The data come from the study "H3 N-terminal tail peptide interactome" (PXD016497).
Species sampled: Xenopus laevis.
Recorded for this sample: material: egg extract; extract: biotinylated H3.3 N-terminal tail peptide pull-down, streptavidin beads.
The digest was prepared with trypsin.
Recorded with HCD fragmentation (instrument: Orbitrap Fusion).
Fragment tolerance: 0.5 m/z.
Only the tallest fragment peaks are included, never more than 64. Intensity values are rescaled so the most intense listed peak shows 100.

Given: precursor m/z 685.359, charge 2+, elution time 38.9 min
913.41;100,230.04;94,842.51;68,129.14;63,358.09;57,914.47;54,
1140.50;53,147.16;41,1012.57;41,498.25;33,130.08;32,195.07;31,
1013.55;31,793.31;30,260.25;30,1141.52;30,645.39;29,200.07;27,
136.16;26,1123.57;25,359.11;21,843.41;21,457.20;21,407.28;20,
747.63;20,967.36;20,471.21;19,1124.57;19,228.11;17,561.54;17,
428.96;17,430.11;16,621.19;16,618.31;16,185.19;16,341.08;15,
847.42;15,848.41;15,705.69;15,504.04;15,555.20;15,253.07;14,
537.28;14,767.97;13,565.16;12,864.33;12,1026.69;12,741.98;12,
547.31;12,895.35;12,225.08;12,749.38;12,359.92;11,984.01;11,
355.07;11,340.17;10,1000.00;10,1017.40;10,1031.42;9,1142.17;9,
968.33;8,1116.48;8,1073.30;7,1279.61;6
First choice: TQQVAGTNYFIK
Reliability: 0.99
Molecular formula: C62H96N16O19; Share of listed intensity explained: 54%; Bond coverage: 7 of 11; Source protein: Cystatin-B (XB22164552.S, A0A1L8H5M0)
Annotation:
913.41;100 = y8,230.04;94 = b2,842.51;68 = y7,129.14;63 = y1-H2O,358.09;57 = b3,914.47;54 = y8 13C,
1140.50;53 = y10,147.16;41 = y1,1012.57;41 = y9,498.25;33 = unassigned,130.08;32 = unassigned,195.07;31 = unassigned,
1013.55;31 = y9 13C,793.31;30 = unassigned,260.25;30 = y2,1141.52;30 = y10 13C,645.39;29 = unassigned,200.07;27 = unassigned,
136.16;26 = Imm-Y,1123.57;25 = y10-NH3,359.11;21 = unassigned,843.41;21 = y7 13C,457.20;21 = b4,407.28;20 = y3,
747.63;20 = unassigned,967.36;20 = unassigned,471.21;19 = unassigned,1124.57;19 = y10-NH3 13C,228.11;17 = unassigned,561.54;17 = unassigned,
428.96;17 = unassigned,430.11;16 = unassigned,621.19;16 = unassigned,618.31;16 = unassigned,185.19;16 = unassigned,341.08;15 = b3-NH3,
847.42;15 = unassigned,848.41;15 = unassigned,705.69;15 = unassigned,504.04;15 = unassigned,555.20;15 = unassigned,253.07;14 = unassigned,
537.28;14 = unassigned,767.97;13 = unassigned,565.16;12 = unassigned,864.33;12 = unassigned,1026.69;12 = unassigned,741.98;12 = unassigned,
547.31;12 = unassigned,895.35;12 = unassigned,225.08;12 = unassigned,749.38;12 = unassigned,359.92;11 = unassigned,984.01;11 = unassigned,
355.07;11 = unassigned,340.17;10 = b3-H2O,1000.00;10 = unassigned,1017.40;10 = unassigned,1031.42;9 = unassigned,1142.17;9 = unassigned,
968.33;8 = unassigned,1116.48;8 = unassigned,1073.30;7 = unassigned,1279.61;6 = unassigned